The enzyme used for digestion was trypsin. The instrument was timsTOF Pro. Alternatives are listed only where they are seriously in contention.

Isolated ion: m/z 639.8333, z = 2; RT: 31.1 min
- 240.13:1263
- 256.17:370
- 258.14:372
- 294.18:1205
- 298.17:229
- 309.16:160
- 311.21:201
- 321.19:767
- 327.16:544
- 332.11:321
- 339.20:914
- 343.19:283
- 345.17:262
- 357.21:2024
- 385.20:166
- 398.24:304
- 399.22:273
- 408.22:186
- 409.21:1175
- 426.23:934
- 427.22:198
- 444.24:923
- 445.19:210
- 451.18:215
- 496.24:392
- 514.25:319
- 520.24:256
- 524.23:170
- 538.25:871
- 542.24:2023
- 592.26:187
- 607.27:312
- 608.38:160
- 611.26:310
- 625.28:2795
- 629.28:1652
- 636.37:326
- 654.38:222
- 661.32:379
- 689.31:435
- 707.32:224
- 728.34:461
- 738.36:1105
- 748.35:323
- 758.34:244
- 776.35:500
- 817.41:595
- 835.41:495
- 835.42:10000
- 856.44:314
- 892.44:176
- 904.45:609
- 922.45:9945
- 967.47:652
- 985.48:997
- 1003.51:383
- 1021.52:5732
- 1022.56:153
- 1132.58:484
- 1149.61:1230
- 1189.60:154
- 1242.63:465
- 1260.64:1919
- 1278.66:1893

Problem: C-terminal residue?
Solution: K, lysine.

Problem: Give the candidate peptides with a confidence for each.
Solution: EKVSPLSEDFK, 99%

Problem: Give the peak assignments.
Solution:
294.18,y2 +FK
409.21,y3 +D
538.25,y4 +E
625.28,y5 +S
738.36,y6 +L
835.42,y7 +P
922.45,y8 +S
1021.52,y9 +V
1149.61,y10 +K
258.14,b2 +EK
357.21,b3 +V
444.24,b4 +S
654.38,b6 +PL
985.48,b9 +SED
520.24,y4-H2O
607.27,y5-H2O
817.41,y7-H2O
904.45,y8-H2O
1003.51,y9-H2O
1132.58,y10-NH3
240.13,b2-H2O
339.20,b3-H2O
426.23,b4-H2O
427.22,b4-NH3
636.37,b6-H2O
967.47,b9-H2O
1278.66,prec
298.17,internal-SPL
332.11,internal-SED
385.20,internal-SPLS
445.19,internal-LSED
542.24,internal-PLSED
689.31,internal-PLSEDF

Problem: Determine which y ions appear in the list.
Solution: y2, y3, y4, y5, y6, y7, y8, y9 and y10.

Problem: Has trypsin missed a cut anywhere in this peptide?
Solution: Number missed: 1, directly after K2.

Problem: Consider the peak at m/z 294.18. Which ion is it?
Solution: The signal at m/z 294.18 is annotated y2: the last 2 residues (FK), charge 1+.

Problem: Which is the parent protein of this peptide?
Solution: Apolipoprotein A-I-1 (O57523, Oncorhynchus mykiss), residues 225 to 235 (other genes whose proteins hold it: 1).